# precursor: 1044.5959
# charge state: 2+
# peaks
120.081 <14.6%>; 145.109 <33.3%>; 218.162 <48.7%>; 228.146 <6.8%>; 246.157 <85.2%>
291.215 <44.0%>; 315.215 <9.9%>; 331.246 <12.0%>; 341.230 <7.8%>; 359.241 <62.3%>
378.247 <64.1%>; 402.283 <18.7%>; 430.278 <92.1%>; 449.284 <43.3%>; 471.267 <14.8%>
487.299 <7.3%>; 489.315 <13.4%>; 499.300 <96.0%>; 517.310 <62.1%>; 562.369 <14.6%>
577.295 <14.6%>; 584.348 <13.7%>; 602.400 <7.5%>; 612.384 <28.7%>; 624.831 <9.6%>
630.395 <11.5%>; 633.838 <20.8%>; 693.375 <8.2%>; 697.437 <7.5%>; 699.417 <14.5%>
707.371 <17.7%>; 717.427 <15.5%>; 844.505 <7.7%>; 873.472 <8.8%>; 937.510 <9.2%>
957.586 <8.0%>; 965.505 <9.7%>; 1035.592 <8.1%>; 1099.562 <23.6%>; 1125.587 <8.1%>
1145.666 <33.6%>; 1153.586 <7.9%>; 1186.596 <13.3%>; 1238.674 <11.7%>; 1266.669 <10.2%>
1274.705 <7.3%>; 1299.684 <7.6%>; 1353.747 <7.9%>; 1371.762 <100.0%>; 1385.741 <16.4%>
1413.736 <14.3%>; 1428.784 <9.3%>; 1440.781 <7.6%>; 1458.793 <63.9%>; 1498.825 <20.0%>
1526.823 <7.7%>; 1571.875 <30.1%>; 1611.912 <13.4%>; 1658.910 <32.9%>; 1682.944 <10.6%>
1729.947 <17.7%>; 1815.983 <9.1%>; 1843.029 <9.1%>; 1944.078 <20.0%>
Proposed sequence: [iTRAQ4plex]-TLASLSPETSLFIIASK[iTRAQ4plex] plus a sodium ion in place of a proton (+21.982 Da), site not determined [0.90]
Ion assignments: 1371.762: y11; 499.300: b4-18; 430.278: b3; 246.157: b1; 378.247: y2; 1458.793: y12; 359.241: b2; 517.310: b4; 218.162: a1; 291.215: y1; 449.284: y3; 145.109: intact tag; 1658.910: y14; 1571.875: y13; 612.384: b5-18; 1498.825: a13; 402.283: a3; 1729.947: y15; 1385.741: a12; 717.427: b6; 562.369: y4; 120.081: immonium F; 699.417: b6-18; 1413.736: b12; 489.315: a4; 331.246: a2; 1238.674: a11; 630.395: b5; 1266.669: b11; 965.505: b8; 937.510: a8; 1843.029: y16; 1125.587: a10; 1035.592: precursor-18^2+; 1353.747: y11-18; 1153.586: b10; 341.230: b2-18; 1526.823: b13; 1440.781: y12-18; 602.400: a5; 1274.705: y10

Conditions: The sample under study is from Mus musculus. Experimental condition: material: sperm; itraq mix: Cmtm4 knockout and wild type. Proteins were digested with trypsin. What were the spectra measured on? Q Exactive.